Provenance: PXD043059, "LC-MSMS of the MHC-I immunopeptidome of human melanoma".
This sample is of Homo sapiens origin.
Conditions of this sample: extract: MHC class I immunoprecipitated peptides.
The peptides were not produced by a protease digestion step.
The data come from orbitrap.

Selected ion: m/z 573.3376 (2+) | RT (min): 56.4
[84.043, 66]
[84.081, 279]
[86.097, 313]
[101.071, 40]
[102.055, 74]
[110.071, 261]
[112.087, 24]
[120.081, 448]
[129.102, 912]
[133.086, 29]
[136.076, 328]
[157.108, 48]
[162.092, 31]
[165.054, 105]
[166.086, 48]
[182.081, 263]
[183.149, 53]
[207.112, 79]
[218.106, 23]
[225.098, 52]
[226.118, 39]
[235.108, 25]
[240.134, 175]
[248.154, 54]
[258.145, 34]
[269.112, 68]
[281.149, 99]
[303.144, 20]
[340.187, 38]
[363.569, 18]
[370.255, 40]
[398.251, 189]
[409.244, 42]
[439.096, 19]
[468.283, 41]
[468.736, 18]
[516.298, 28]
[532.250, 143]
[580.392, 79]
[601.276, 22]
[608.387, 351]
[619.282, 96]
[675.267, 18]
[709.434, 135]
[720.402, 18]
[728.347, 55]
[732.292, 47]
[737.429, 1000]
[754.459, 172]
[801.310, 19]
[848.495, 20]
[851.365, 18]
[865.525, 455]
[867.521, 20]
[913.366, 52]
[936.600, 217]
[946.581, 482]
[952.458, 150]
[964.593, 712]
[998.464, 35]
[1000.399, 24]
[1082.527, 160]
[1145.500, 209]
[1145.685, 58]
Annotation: immonium E-H2O = 84.043 | immonium K-NH3 = 84.081 | immonium L/I = 86.097 | immonium Q = 101.071 | immonium E = 102.055 | immonium R-NH3 = 112.087 | immonium Y = 136.076 | y1 = 182.081 | EK-H2O internal = 240.134 | b4++ = 248.154 | EK internal = 258.145 | y2 = 281.149 | PLE internal = 340.187 | a3 = 370.255 | b3 = 398.251 | y3 = 409.244 | PLEK internal = 468.283 | a5 = 580.392 | b5 = 608.387 | a6 = 709.434 | b6-NH3 = 720.402 | b6 = 737.429 | b7-NH3 = 848.495 | b7 = 865.525 | a8 = 936.600 | b8-H2O = 946.581 | b8 = 964.593
Candidates: {"RQLPLEKVY": "99%"}
Precursor error: +0.2 ppm; Bond coverage: 6 of 8; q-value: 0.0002; Protein: Kelch-like protein 22 (KLHL22, Q53GT1); Position in protein: 189-197; Taxon: Homo sapiens; Measured neutral mass: 1144.661 Da; Order taken from the database: R1-L3